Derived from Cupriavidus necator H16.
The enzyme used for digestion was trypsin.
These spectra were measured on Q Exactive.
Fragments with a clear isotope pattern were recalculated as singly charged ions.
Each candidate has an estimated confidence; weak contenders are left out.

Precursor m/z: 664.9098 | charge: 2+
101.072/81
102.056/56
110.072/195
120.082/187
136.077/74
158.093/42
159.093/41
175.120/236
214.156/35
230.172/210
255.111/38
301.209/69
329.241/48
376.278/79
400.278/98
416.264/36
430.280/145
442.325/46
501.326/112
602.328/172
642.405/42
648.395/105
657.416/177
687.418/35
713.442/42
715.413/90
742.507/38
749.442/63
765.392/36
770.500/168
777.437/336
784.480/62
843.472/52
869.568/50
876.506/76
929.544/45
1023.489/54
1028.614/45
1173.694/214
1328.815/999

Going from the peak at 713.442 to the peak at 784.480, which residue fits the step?
Gap 71.038: alanine (A), residue mass 71.037.

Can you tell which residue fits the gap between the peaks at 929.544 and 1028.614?
The spacing comes out at 99.070. That corresponds to valine (V), residue mass 99.068.

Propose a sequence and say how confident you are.
(+229.16)-AVLEAALGVTR
Match probability: 99%

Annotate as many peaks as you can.
175.12: y1, 687.42: y7, 929.54: y9, 1028.61: y10, 301.21: b1, 400.28: b2, 642.41: b4, 713.44: b5, 784.48: b6, 158.09: y1-NH3, 1328.82: precursor, 102.06: E immonium, 230.17: whole tag

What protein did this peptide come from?
DNA-binding transcriptional regulator NtrC (ntrC, Q0K993), residues 478 to 488.

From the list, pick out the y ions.
y1, y7, y9 and y10.